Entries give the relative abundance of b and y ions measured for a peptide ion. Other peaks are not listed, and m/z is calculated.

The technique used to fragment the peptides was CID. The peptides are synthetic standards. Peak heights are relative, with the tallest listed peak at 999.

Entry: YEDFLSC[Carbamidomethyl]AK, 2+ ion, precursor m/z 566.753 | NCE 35
[293.1132 310] b2
[378.1806 70] y3
[408.1401 160] b3
[465.2126 370] y4
[555.2086 70] b4
[578.2966 230] y5
[668.2926 140] b5
[725.3651 180] y6
[755.3246 30] b6
[840.3920 999] y7
[969.4346 50] y8
[986.3924 30] b8

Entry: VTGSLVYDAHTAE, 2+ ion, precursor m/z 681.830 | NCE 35
[201.1234 40] b2
[219.0975 20] y2
[320.1452 70] y3
[345.1768 20] b4
[403.6694 10] y7^2
[453.2036 10] y8^2
[457.2041 70] y4
[458.2609 230] b5
[522.2615 60] b10^2
[528.2413 80] y5
[553.2617 80] y10^2
[557.3293 340] b6
[572.7853 100] b11^2
[581.7724 180] y11^2
[608.3038 529] b12^2
[632.2962 80] y12^2
[643.2682 240] y6
[720.3926 70] b7
[806.3315 999] y7
[835.4196 70] b8
[905.4000 739] y8
[906.4567 270] b9
[1018.4840 160] y9
[1043.5156 50] b10
[1105.5160 40] y10
[1144.5634 30] b11
[1162.5375 200] y11
[1215.6005 100] b12

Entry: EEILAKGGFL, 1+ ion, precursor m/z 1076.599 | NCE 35
[336.1918 10] y3
[372.1765 130] b3
[485.2606 120] b4
[521.3082 619] y5
[556.2977 360] b5
[592.3453 460] y6
[684.3926 90] b6
[705.4294 340] y7
[741.4141 330] b7
[798.4356 350] b8
[818.5134 310] y8
[945.5040 999] b9
[947.5560 110] y9

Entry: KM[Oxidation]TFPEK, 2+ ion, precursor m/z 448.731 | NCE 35
[147.1128 237] y1
[276.1376 210] b2
[373.2082 421] y3
[375.6782 131] b6^2
[377.1853 26] b3
[384.6835 184] y6^2
[520.2766 79] y4
[524.2537 237] b4
[621.3065 394] b5
[750.3491 605] b6
[768.3597 999] y6

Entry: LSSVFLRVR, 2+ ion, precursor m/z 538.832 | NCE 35
[175.1190 480] y1
[201.1234 192] b2
[272.1899 58] y4^2
[274.1874 307] y2
[288.1554 115] b3
[345.7241 230] y5^2
[387.2238 173] b4
[395.2583 634] y6^2
[402.2423 58] b7^2
[430.2885 288] y3
[438.7743 922] y7^2
[451.7766 38] b8^2
[482.2903 999] y8^2
[534.2922 38] b5
[543.3726 77] y4
[647.3763 38] b6
[690.4410 653] y5
[789.5094 135] y6
[803.4774 711] b7
[876.5414 211] y7
[902.5458 960] b8
[963.5734 58] y8

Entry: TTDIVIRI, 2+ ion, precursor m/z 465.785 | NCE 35
[203.1026 330] b2
[288.2030 270] y2
[307.2234 10] y5^2
[318.1296 200] b3
[364.7369 30] y6^2
[400.2372 909] b7^2
[401.2871 500] y3
[415.2607 70] y7^2
[431.2137 390] b4
[500.3555 699] y4
[530.2820 260] b5
[613.4396 250] y5
[643.3661 130] b6
[728.4665 999] y6
[799.4672 280] b7
[829.5142 10] y7